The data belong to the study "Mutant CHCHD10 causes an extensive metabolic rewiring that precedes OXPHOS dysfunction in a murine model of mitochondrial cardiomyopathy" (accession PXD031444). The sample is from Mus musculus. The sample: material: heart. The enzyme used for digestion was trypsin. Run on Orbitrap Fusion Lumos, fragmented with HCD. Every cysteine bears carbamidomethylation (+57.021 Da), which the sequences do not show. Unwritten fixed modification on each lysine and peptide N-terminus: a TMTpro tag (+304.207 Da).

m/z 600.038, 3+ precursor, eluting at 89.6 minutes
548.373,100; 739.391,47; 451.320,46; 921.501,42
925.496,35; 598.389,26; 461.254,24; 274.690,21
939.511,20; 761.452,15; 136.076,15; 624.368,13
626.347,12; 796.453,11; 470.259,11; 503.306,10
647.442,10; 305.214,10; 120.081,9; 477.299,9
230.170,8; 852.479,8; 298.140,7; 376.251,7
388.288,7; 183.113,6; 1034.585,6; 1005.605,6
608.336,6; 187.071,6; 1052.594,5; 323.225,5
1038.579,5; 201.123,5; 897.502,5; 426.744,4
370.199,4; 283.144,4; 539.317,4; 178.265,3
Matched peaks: y1 +K at 451.320, y2 +P at 548.373, y2^2 at 274.690, y3 +V at 647.442, b1 +A at 376.251, b2 +T at 477.299, b3 +F at 624.368, b4 +D at 739.391, b5 +I at 852.479, b6 +S at 939.511, b7 +L at 1052.594, b6-18 at 921.501, b7-18 at 1034.585, IS-18 internal at 183.113, IS internal at 201.123, immonium F at 120.081, whole tag at 305.214
Assignment: ATFDISLVVPK, probability 99%
Molecular formula: C72[13C]14H142N14[15N]4O22
Calculated monoisotopic mass: 1797.0897 Da
Bonds covered: 10 of 10
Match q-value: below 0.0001
Observed mass: 1797.092 Da
Stretches of unproven order: none
Probable second peptide in the scan: SFSLGEIYFK (3+), giving b2 at 539.317, y2 at 598.389, b3 at 626.347, y3 at 761.452, b5 at 796.453, b6 at 925.496, b7 at 1038.579